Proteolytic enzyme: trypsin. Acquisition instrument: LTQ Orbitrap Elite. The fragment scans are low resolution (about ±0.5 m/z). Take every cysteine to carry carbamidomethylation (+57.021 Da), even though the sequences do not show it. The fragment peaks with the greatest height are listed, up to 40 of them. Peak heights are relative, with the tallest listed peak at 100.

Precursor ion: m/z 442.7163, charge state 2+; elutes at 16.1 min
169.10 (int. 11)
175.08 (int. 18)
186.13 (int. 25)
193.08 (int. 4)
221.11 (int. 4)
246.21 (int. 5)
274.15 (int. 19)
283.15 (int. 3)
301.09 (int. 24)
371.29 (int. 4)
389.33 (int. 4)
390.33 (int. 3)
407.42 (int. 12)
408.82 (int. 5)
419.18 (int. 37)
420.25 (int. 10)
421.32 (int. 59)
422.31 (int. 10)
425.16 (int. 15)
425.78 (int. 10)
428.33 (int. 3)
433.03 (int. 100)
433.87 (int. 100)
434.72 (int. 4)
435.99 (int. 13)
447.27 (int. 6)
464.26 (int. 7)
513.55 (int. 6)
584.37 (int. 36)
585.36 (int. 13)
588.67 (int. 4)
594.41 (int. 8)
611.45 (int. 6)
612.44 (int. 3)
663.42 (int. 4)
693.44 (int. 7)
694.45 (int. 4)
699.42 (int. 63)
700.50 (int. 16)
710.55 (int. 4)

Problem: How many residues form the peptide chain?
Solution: Peptide length = 7 residues.

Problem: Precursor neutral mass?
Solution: From (m/z − 1.00728) × 2 we get 883.418 Da.

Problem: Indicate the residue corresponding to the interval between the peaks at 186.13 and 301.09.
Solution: For a gap of 114.96, the match is aspartate (D), with residue mass 115.03.

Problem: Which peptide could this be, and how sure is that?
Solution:
* ANDYFVR (prob. 99%)

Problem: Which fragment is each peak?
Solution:
  169.10 b2-NH3
  175.08 y1
  186.13 b2
  274.15 y2
  283.15 b3-H2O
  301.09 b3
  407.42 y6++
  421.32 y3
  422.31 y3 M+1
  447.27 b4-NH3
  464.26 b4
  584.37 y4
  585.36 y4 M+1
  693.44 b6-NH3
  694.45 b6-NH3 M+1
  699.42 y5
  700.50 y5 M+1